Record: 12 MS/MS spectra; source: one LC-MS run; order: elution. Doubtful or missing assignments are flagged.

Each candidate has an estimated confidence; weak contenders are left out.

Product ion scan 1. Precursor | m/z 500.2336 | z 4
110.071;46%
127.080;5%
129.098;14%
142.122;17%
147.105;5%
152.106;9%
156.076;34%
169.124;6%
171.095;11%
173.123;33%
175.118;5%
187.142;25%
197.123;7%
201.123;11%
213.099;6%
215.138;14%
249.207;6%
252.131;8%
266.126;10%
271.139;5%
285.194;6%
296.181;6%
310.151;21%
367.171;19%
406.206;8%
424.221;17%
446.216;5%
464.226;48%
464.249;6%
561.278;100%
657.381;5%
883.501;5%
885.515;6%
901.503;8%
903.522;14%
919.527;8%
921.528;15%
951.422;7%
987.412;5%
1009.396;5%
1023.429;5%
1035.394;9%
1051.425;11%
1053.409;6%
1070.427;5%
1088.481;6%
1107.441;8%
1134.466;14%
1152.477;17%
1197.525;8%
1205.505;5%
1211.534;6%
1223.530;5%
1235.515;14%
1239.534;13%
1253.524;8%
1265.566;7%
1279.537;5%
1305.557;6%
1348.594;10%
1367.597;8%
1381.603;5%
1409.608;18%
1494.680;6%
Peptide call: LTVASHEEM[Oxidation]HNTAPPGPGH
Match probability: 90%
Lower-ranked matches: none in contention
Elemental formula: C84H128N26O29S
Theoretical neutral mass: 1996.9061 Da
Explained intensity: 44%
Bonds covered: 8 of 18
Identified fragments:
- y1, 156.08
- y2, 213.10
- y3, 310.15
- y4, 367.17
- y5, 464.23
- y6, 561.28
- b2, 215.14
- b11, 1265.57
- b12-H2O, 1348.59
- a2, 187.14
- internal-TV, 201.12
- internal-PPGPG, 406.21
- Imm-H, 110.07

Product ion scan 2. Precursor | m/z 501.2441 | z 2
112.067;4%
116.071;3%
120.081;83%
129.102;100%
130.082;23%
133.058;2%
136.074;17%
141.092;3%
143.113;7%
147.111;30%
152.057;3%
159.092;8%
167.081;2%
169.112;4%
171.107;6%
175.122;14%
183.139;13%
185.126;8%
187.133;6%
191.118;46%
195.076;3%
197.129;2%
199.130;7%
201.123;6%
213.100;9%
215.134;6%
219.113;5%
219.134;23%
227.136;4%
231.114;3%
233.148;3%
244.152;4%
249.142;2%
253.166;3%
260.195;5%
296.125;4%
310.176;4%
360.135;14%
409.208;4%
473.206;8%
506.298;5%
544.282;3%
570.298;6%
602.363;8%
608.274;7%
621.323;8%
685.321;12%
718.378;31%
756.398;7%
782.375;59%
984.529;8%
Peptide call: AFPDM[Oxidation]LYK selected as M+1
Match probability: 99%
Lower-ranked matches: none in contention
Elemental formula: C47H69N9O13S
Theoretical neutral mass: 999.4736 Da
Explained intensity: 63%
Bonds covered: 5 of 7
Identified fragments:
- y1, 147.11
- y2, 310.18
- y4, 570.30
- y5, 685.32
- y6, 782.38
- b2, 219.11
- y1-H2O, 129.10
- y4-CH4SO, 506.30
- y5-CH4SO, 621.32
- y6-CH4SO, 718.38
- a2, 191.12
- internal-PDM[Oxidation]L, 473.21
- Imm-F, 120.08
- Imm-Y, 136.07

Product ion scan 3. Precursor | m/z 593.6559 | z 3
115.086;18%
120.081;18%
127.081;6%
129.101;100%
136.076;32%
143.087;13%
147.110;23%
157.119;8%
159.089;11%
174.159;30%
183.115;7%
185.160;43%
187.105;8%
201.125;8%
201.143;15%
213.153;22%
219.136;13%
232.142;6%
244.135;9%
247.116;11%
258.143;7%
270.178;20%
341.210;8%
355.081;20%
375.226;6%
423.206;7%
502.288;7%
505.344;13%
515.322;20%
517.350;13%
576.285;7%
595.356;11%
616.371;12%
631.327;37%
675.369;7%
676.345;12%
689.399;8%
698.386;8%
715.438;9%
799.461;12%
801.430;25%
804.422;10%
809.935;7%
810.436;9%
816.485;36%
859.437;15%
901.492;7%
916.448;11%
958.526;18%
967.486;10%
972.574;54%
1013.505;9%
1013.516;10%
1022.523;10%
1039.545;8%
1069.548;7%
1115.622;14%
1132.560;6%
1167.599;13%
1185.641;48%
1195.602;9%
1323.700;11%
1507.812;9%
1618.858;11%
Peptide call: AAQALKDIYDWKVEK selected as M+1
Match probability: 98%
Lower-ranked matches: none in contention
Elemental formula: C82H128N20O24
Theoretical neutral mass: 1776.9410 Da
Explained intensity: 29%
Bonds covered: 9 of 14
Identified fragments:
- y1, 147.11
- y3, 375.23
- y5, 689.40
- y6, 804.42
- y7, 967.49
- y9, 1195.60
- y10, 1323.70
- y12, 1507.81
- b7, 698.39
- y1-H2O, 129.10
- y2-H2O, 258.14
- y13-NH3, 1618.86
- y13-NH3 2+, 809.94
- a2, 115.09
- Imm-Y, 136.08
- Imm-W, 159.09
- y13-NH3 2+ isotope, 810.44

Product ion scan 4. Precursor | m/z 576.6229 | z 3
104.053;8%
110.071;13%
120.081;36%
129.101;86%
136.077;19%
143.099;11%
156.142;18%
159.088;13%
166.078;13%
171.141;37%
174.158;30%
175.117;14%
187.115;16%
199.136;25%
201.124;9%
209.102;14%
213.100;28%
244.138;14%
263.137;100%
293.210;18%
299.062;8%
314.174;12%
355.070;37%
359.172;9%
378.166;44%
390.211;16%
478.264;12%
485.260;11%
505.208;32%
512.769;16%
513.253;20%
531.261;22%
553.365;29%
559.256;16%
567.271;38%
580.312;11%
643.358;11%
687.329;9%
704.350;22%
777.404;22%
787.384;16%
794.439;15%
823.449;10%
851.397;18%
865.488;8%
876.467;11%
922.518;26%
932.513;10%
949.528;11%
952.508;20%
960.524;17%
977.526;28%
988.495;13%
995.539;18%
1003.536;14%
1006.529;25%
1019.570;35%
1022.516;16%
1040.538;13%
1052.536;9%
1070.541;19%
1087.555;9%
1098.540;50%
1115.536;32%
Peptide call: AHPNFPIVM[Oxidation]QWTGGR selected as M+1
Match probability: 99%
Lower-ranked matches: none in contention
Elemental formula: C78H115N23O20S
Theoretical neutral mass: 1725.8409 Da
Explained intensity: 19%
Bonds covered: 7 of 14
Identified fragments:
- y1, 175.12
- y4, 390.21
- y6, 704.35
- y7, 851.40
- b2, 209.10
- b5, 567.27
- b7, 777.40
- b8, 876.47
- y5-NH3, 559.26
- y6-NH3, 687.33
- y7-CH4SO, 787.38
- Imm-M, 104.05
- Imm-H, 110.07
- Imm-F, 120.08

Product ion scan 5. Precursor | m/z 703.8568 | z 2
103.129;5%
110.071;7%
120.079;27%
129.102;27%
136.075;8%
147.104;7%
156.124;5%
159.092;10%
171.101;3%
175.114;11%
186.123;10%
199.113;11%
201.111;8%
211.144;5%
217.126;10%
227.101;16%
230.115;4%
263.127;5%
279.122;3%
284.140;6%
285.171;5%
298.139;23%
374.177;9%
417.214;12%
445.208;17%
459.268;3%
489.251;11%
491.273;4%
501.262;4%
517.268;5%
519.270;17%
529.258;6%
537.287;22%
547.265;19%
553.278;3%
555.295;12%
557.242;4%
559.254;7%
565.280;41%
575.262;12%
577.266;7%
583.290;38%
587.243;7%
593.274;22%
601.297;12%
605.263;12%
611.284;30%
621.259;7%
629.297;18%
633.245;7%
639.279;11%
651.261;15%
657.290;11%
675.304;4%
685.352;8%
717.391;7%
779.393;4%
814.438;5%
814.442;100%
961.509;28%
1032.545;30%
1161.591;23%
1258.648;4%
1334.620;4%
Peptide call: FPEAFPTVQVDR selected as M+1
Match probability: 99%
Lower-ranked matches: none in contention
Elemental formula: C65H96N16O19
Theoretical neutral mass: 1404.7038 Da
Explained intensity: 34%
Bonds covered: 7 of 11
Identified fragments:
- y4, 517.27
- y6, 717.39
- y7, 814.44
- y8, 961.51
- y9, 1032.55
- y10, 1161.59
- y11, 1258.65
- b3, 374.18
- b4, 445.21
- a4, 417.21
- internal-PEA, 298.14
- Imm-F, 120.08

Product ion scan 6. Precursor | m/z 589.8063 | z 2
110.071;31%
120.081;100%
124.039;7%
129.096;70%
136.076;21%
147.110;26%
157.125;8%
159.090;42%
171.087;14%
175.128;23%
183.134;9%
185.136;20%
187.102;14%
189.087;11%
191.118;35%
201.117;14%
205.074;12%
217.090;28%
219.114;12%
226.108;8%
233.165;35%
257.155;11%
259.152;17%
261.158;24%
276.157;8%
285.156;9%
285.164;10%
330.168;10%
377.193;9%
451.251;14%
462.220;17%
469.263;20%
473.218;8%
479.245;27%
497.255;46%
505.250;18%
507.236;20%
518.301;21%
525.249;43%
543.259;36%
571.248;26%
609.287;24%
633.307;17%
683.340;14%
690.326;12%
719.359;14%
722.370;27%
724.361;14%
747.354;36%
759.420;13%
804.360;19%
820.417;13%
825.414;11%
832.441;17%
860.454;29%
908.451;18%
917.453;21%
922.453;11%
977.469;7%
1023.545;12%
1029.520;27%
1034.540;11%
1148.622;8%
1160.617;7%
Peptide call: LFLNWNENK selected as M+1
Match probability: 60%
Lower-ranked matches: another sequence or form (40%)
Identified fragments:
- y1, 147.11
- y5, 690.33
- y6, 804.36
- b2, 261.16
- b7, 917.45
- a2, 233.17
- Imm-F, 120.08
- Imm-W, 159.09

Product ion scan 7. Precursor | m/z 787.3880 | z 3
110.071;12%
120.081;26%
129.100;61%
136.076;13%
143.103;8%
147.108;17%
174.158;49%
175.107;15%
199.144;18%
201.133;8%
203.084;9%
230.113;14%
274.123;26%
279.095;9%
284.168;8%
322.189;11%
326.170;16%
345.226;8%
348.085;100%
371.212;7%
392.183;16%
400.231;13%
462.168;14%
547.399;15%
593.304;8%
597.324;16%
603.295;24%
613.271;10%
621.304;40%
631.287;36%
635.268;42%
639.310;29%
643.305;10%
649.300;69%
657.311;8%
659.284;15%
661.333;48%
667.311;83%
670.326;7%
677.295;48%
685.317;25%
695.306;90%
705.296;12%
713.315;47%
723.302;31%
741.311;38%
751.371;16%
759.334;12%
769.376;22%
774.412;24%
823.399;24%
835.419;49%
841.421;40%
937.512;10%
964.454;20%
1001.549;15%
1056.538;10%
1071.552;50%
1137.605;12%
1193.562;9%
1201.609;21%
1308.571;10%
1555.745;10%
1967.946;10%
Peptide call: LAHVADSFPLDTQEPDFESIK selected as M+1
Match probability: 90%
Lower-ranked matches: none in contention
Elemental formula: C106H159N25O36
Theoretical neutral mass: 2358.1380 Da
Explained intensity: 17%
Bonds covered: 6 of 20
Identified fragments:
- y7, 835.42
- y8, 964.45
- y10, 1193.56
- y11, 1308.57
- b3, 322.19
- b8, 841.42
- y1-H2O, 129.10
- y13-NH3 2+, 751.37
- b8-H2O, 823.40
- Imm-H, 110.07
- Imm-F, 120.08

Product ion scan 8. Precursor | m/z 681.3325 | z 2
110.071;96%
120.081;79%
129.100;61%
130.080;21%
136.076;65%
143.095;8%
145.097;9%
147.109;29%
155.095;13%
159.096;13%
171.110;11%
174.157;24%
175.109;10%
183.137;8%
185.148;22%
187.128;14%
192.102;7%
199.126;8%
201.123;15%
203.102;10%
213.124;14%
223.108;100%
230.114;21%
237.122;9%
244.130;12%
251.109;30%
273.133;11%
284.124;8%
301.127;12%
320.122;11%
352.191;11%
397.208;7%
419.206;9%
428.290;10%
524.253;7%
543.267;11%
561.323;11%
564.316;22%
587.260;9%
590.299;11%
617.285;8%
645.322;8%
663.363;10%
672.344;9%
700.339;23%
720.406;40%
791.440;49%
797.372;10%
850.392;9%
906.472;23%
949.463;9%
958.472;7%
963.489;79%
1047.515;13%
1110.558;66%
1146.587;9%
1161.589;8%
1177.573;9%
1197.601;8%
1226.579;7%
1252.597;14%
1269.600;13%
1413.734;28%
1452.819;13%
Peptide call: SYFGDAGVFLER selected as M+1
Match probability: 99%
Lower-ranked matches: none in contention
Elemental formula: C63H89N15O19
Theoretical neutral mass: 1359.6459 Da
Explained intensity: 41%
Bonds covered: 6 of 11
Identified fragments:
- y4, 564.32
- y6, 720.41
- y7, 791.44
- y8, 906.47
- y9, 963.49
- y10, 1110.56
- y6-NH3 2+, 352.19
- a2, 223.11
- internal-FGD, 320.12
- Imm-F, 120.08
- Imm-Y, 136.08

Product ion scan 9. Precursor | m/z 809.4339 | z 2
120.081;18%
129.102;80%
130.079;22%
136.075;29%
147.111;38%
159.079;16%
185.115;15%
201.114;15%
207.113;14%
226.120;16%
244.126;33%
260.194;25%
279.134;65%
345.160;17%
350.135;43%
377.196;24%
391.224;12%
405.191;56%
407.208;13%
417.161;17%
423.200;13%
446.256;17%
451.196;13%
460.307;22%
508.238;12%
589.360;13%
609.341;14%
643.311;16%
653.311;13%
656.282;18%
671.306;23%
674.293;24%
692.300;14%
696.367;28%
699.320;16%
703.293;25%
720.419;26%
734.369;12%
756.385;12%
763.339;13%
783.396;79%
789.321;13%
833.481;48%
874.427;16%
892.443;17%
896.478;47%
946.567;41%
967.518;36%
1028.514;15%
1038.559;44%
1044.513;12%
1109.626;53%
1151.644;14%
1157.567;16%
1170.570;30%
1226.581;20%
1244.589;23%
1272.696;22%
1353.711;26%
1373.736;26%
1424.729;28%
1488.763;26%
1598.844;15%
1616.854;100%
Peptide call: KDTYYILMESLIK selected as M+1
Match probability: 99%
Lower-ranked matches: none in contention
Elemental formula: C75H121N15O22S
Theoretical neutral mass: 1615.8531 Da
Explained intensity: 42%
Bonds covered: 11 of 12
Identified fragments:
- y1, 147.11
- y2, 260.19
- y4, 460.31
- y5, 589.36
- y7, 833.48
- y8, 946.57
- y9, 1109.63
- y10, 1272.70
- y11, 1373.74
- y12, 1488.76
- b2, 244.13
- b4, 508.24
- b5, 671.31
- b8, 1028.51
- b9, 1157.57
- b10, 1244.59
- y1-H2O, 129.10
- b2-H2O, 226.12
- b10-H2O, 1226.58
- a5, 643.31
- parent, 1616.85
- Imm-Y, 136.08

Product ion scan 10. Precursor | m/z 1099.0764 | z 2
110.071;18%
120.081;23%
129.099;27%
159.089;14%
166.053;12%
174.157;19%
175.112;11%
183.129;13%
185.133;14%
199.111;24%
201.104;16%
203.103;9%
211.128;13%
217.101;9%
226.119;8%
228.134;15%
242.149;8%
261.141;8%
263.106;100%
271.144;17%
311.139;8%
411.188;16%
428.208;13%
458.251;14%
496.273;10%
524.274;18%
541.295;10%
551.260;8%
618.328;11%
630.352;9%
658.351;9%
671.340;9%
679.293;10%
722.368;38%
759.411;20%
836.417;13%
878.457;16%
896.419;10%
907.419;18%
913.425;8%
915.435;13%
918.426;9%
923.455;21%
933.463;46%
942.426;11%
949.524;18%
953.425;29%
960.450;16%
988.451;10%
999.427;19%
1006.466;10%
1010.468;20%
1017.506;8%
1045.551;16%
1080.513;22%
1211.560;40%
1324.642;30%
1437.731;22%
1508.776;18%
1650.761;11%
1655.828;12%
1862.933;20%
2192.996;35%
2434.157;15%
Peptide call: QVEALFALLNSSSNPTETFK selected as M+1
Match probability: 90%
Lower-ranked matches: none in contention
Elemental formula: C98H154N24O33
Theoretical neutral mass: 2195.1110 Da
Explained intensity: 30%
Bonds covered: 12 of 19
Identified fragments:
- y4, 524.27
- y6, 722.37
- y7, 836.42
- y8, 923.46
- y9, 1010.47
- y11, 1211.56
- y12, 1324.64
- y13, 1437.73
- y14, 1508.78
- y15, 1655.83
- b2, 228.13
- b4, 428.21
- b5, 541.30
- b7, 759.41
- b4-NH3, 411.19
- b6-NH3, 671.34
- Imm-F, 120.08

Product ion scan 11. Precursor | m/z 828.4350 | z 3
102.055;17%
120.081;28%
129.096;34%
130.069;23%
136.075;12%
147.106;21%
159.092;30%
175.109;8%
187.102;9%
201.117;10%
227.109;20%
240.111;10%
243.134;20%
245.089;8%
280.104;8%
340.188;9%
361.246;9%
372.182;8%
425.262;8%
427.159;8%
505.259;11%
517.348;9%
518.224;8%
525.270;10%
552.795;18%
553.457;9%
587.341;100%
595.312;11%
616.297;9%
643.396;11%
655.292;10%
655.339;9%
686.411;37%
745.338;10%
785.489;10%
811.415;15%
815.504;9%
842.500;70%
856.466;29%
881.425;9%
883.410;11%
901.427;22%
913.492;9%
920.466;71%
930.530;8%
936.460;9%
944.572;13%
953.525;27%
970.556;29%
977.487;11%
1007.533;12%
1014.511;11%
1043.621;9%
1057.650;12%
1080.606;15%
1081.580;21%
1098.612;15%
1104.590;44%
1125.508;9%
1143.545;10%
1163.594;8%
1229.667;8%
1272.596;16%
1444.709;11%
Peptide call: SSGVN[Deamidated]GIEGVIEEIQQGVVPETIK
Match probability: 90%
Lower-ranked matches: none in contention
Elemental formula: C107H179N27O40
Theoretical neutral mass: 2482.2803 Da
Explained intensity: 37%
Bonds covered: 12 of 23
Identified fragments:
- y3, 361.25
- y5, 587.34
- y6, 686.41
- y8, 842.50
- y9, 970.56
- y10, 1098.61
- b7, 616.30
- b8, 745.34
- b10, 901.43
- b11, 1014.51
- b12, 1143.55
- b13, 1272.60
- y9-NH3, 953.53
- y10-H2O, 1080.61
- b10-H2O, 883.41
- Imm-E, 102.06

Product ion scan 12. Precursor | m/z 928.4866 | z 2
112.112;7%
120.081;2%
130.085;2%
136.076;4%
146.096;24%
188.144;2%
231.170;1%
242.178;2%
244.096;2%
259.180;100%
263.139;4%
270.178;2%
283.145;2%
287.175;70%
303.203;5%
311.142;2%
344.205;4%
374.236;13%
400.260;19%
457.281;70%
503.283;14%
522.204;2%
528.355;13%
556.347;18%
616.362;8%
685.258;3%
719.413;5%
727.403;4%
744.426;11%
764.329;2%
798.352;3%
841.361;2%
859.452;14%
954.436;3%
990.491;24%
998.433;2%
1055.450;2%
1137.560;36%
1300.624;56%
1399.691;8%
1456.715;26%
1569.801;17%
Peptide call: [Delta:H(2)C(2)]-LFLGVYFMDQIEAGVK
Match probability: 85%
Lower-ranked matches: another sequence or form (15%)
Theoretical neutral mass: 1854.9590 Da
Explained intensity: 91%
Bonds covered: 12 of 15
Identified fragments:
- y3, 303.20
- y4, 374.24
- y5, 503.28
- y6, 616.36
- y7, 744.43
- y8, 859.45
- y9, 990.49
- y10, 1137.56
- y11, 1300.62
- y12, 1399.69
- y13, 1456.72
- y14, 1569.80
- b2, 287.18
- b3, 400.26
- b4, 457.28
- b5, 556.35
- b6, 719.41
- y1-NH3, 130.09
- y7-NH3, 727.40
- a1, 112.11
- a2, 259.18
- a5, 528.36
- internal-VY, 263.14
- internal-YF-CO, 283.15
- internal-YF, 311.14
- internal-FMDQ, 522.20
- Imm-F, 120.08
- Imm-Y, 136.08

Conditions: The digest was prepared with trypsin.